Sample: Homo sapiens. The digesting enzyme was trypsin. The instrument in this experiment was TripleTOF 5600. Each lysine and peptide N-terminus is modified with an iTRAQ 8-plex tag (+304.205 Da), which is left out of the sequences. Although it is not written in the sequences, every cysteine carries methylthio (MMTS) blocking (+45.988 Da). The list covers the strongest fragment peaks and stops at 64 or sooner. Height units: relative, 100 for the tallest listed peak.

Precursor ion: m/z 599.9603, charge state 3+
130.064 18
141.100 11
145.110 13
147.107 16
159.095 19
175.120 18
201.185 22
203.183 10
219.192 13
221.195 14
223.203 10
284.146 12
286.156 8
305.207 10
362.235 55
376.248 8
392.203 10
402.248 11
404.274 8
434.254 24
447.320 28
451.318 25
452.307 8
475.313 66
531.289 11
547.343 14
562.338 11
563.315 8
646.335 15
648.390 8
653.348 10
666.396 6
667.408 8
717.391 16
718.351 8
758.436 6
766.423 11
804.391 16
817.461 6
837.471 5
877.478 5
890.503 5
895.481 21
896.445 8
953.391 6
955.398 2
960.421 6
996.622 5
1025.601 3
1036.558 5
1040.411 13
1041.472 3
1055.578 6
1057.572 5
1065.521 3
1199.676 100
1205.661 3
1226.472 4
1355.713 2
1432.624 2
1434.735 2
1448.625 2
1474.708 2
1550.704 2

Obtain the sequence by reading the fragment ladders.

The uncharged mass of the precursor at m/z 599.9603 (3+) is 1796.859 Da.

The y ladder begins at 19.018 (water plus a proton) and is read from the C-terminus:
y1 175.120: +156.102 = R
y3 402.248: +227.128 = a gap, perhaps A + R, or L/I + N, or Q + V
y4 531.289: +129.041 = E
y 804.391: +273.102 = a gap, perhaps S + W
y 953.391: +149.000 = C(+45.99)
y 1040.411: +87.020 = S
y 1226.472: +186.061 = W
MH+ minus the last y ion: 571.39 = an open gap

Start at 1.007 (a proton) and follow the b series from the N-terminus:
b1 362.235: +361.228 = G with the terminal +304.21
b2 475.313: +113.078 = L/I
b4 758.436: +283.123 = a gap, perhaps P + W

Given the precursor mass, the b ion at 475.313 and the y ion at 1226.472 break bonds that are 97.09 apart: P

Reading, N- to C-terminus: GLPWSC<gap 273.102>E<gap 227.128>R (unresolved stretches are given as masses). L = Leu or Ile.

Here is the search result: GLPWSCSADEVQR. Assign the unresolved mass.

SAD weighs 273.096, for the gap of 273.102.
VQ weighs 227.127, for the gap of 227.128.
The whole peptide comes to 1796.849 Da, against 1796.859 measured.

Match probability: 99%
Peak labels:
175.120 → y1
286.156 → y2-NH3
362.235 → b1
402.248 → y3
447.320 → a2
475.313 → b2
531.289 → y4
758.436 → b4
804.391 → y7
953.391 → y8
1040.411 → y9
1226.472 → y10